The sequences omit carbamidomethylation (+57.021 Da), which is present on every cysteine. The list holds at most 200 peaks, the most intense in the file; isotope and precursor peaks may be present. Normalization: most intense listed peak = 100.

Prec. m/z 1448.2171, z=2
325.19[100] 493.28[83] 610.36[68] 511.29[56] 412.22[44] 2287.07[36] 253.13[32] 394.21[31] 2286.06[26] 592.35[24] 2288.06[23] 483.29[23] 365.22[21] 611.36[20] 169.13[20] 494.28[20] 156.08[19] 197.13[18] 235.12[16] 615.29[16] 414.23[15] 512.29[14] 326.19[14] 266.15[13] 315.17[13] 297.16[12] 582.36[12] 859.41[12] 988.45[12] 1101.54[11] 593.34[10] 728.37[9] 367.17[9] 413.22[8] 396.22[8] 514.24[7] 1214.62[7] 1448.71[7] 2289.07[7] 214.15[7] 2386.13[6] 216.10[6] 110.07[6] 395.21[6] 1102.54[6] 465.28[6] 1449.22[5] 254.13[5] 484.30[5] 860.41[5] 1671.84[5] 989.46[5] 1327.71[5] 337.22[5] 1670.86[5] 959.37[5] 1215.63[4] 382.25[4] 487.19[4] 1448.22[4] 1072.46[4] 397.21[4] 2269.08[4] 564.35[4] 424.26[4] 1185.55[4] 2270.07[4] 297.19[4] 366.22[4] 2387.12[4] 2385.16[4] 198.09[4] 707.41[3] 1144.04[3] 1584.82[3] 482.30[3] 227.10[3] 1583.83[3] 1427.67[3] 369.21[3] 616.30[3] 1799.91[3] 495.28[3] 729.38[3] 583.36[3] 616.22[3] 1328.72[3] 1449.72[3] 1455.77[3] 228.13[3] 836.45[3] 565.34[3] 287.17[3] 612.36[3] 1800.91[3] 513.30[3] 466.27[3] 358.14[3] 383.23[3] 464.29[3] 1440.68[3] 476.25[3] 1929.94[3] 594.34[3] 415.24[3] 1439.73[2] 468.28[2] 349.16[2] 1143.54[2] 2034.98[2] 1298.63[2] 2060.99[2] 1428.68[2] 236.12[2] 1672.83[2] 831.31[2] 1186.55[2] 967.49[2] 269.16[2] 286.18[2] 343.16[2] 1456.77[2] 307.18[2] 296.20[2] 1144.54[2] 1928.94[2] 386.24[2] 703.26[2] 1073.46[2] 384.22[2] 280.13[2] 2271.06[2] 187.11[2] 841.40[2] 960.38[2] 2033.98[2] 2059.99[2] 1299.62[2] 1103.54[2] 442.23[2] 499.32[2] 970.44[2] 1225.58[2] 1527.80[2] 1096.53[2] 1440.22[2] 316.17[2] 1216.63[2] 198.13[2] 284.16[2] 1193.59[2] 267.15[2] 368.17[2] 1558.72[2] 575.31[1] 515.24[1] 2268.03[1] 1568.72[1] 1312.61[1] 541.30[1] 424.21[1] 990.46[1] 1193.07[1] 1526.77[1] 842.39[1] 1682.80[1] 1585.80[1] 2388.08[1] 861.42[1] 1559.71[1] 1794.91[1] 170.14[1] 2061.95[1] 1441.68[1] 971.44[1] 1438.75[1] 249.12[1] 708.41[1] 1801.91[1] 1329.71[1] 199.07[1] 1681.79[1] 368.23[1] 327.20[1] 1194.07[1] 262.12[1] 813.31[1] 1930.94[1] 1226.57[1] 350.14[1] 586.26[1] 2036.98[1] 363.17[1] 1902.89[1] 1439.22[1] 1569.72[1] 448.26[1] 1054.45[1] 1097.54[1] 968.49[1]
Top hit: PVQSVVPEMEESGAQLLLEMLTFNPH - very strong
Mods: none | Theoretical neutral mass: 2894.4194 Da | Precursor mass error: +0.1 ppm | Matched intensity: 81% | Bond coverage: 22 of 25 | Protein match: Cyclin-dependent kinase 4 (CDK4, P11802) | Taxon: Homo sapiens | Residues whose order the peaks leave open: P1-V2, G13-A14, F23-N24
Ions assigned: 110.07 (Imm-H) | 156.08 (y1) | 169.13 (a2) | 170.14 (a2 M+1) | 187.11 (internal-SV) | 197.13 (b2) | 198.09 (internal-QS-H2O) | 198.13 (b2 M+1) | 216.10 (internal-QS) | 227.10 (internal-PE) | 228.13 (internal-VQ) | 235.12 (y2-H2O) | 236.12 (y2-H2O M+1) | 249.12 (internal-TF) | 253.13 (y2) | 262.12 (internal-FN) | 286.18 (internal-SVV) | 296.20 (internal-VVP) | 297.16 (internal-VQS-H2O) | 297.19 (a3) | 307.18 (b3-H2O) | 315.17 (internal-VQS) | 316.17 (internal-VQS M+1) | 325.19 (b3) | 326.19 (b3 M+1) | 327.20 (b3 M+2) | 349.16 (y3-H2O) | 350.14 (y3-NH3) | 358.14 (internal-PEM) | 363.17 (internal-TFN) | 383.23 (internal-SVVP) | 384.22 (a4) | 394.21 (b4-H2O) | 395.21 (b4-H2O M+1) | 412.22 (b4) | 413.22 (b4 M+1) | 414.23 (internal-VQSV) | 415.24 (internal-VQSV M+1) | 476.25 (internal-LTFN) | 483.29 (a5) | 484.30 (a5 M+1) | 487.19 (internal-PEME) | 493.28 (b5-H2O) | 494.28 (b5-H2O M+1) | 495.28 (b5-H2O M+2) | 511.29 (b5) | 512.29 (b5 M+1) | 513.30 (b5 M+2) | 514.24 (y4) | 515.24 (y4 M+1) | 582.36 (a6) | 583.36 (a6 M+1) | 592.35 (b6-H2O) | 610.36 (b6) | 611.36 (b6 M+1) | 612.36 (b6 M+2) | 615.29 (y5) | 616.22 (internal-PEMEE) | 616.30 (y5 M+1) | 703.26 (internal-PEMEES) | 707.41 (b7) | 708.41 (b7 M+1) | 728.37 (y6) | 729.38 (y6 M+1) | 836.45 (b8) | 841.40 (y7-H2O) | 842.39 (y7-NH3) | 859.41 (y7) | 860.41 (y7 M+1) | 861.42 (y7 M+2) | 967.49 (b9) | 968.49 (b9 M+1) | 970.44 (y8-H2O) | 988.45 (y8) | 989.46 (y8 M+1) | 990.46 (y8 M+2) | 1096.53 (b10) | 1097.54 (b10 M+1) | 1101.54 (y9) | 1102.54 (y9 M+1) | 1103.54 (y9 M+2) | 1143.54 (y20^2) | 1144.04 (y20^2 M+1) | 1144.54 (y20^2 M+2) | 1193.07 (y21^2) | 1214.62 (y10) | 1215.63 (y10 M+1) | 1216.63 (y10 M+2) | 1225.58 (b11) | 1312.61 (b12) | 1327.71 (y11) | 1328.72 (y11 M+1) | 1439.22 (parent-H2O^2) | 1439.73 (parent-H2O^2 M+1) | 1440.22 (parent-H2O^2 M+2) | 1448.22 (parent^2) | 1448.71 (parent^2 M+1) | 1449.22 (parent^2 M+2) | 1449.72 (parent^2 M+3) | 1455.77 (y12) | 1456.77 (y12 M+1) | 1568.72 (b15) | 1569.72 (b15 M+1) | 1583.83 (y14) | 1584.82 (y14 M+1) | 1670.86 (y15) | 1794.91 (b17) | 1799.91 (y16) | 1800.91 (y16 M+1) | 1801.91 (y16 M+2) | 1928.94 (y17) | 1929.94 (y17 M+1) | 1930.94 (y17 M+2) | 2059.99 (y18) | 2060.99 (y18 M+1) | 2286.06 (y20) | 2287.07 (y20 M+1) | 2288.06 (y20 M+2) | 2289.07 (y20 M+3) | 2385.16 (y21)

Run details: The sample was prepared from Homo sapiens. The fragmentation method was HCD.